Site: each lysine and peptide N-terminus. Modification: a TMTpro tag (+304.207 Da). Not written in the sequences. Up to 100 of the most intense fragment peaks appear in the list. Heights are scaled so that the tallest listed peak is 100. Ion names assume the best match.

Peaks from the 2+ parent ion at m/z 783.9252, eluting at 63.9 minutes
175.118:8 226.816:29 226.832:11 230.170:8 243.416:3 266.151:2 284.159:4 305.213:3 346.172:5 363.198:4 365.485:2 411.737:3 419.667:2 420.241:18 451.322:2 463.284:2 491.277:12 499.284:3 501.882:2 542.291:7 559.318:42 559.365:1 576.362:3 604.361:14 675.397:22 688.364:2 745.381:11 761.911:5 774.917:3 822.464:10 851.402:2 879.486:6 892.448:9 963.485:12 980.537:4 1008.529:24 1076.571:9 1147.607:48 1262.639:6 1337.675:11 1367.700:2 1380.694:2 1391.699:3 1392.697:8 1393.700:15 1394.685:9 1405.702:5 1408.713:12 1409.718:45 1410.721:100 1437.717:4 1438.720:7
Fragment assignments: {"y1 +R": 175.118, "y3 +ST": 363.198, "y5 +PV": 559.318, "y6 +E": 688.364, "y7 +G": 745.381, "y8 +F": 892.448, "y9 +A": 963.485, "y10 +L": 1076.571, "y11 +A": 1147.607, "b1 +D": 420.241, "b2 +A": 491.277, "b3 +L": 604.361, "b4 +A": 675.397, "b5 +F": 822.464, "b6 +G": 879.486, "b7 +E": 1008.529, "y3-NH3": 346.172, "y5-NH3": 542.291, "a2": 463.284, "a3": 576.362, "a7": 980.537, "prec-H2O^2+": 774.917, "internal PVS-H2O": 266.151, "internal PVS": 284.159, "tag ion": 305.213}
What it could be:
1. DALAFGEPVSTR [99%]
Mods: only the fixed ones | Chemical formula: C63[13C]7H112N16[15N]2O22 | Calculated mass: 1565.8374 Da | Precursor error: -1.0 ppm | Bond coverage: 9 of 11 | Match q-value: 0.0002 | Protein match: SMC-Scp complex subunit ScpB (Bd1977, Q6MLN0) | Taxon: Bdellovibrio bacteriovorus | Neutral mass: 1565.836 Da | Residues the ladder does not order: P8-V9, S10-T11

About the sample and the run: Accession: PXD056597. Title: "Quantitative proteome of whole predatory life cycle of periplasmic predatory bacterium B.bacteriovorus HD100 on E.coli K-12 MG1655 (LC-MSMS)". The specimen is from Bdellovibrio bacteriovorus HD100. The study measures the proteome of the predatory bacterium Bdellovibrio bacteriovorus HD100 across its whole predatory life cycle on Escherichia coli K-12 MG1655 prey, sampling from 15 min to 7 h after mixing, plus attack-phase predator and prey-only controls. Each biological replicate (five in total) was TMTpro 18-plex labelled with a pooled reference, then fractionated at high pH before LC-MS/MS. Digested with trypsin. Instrument of acquisition: Orbitrap Fusion Lumos.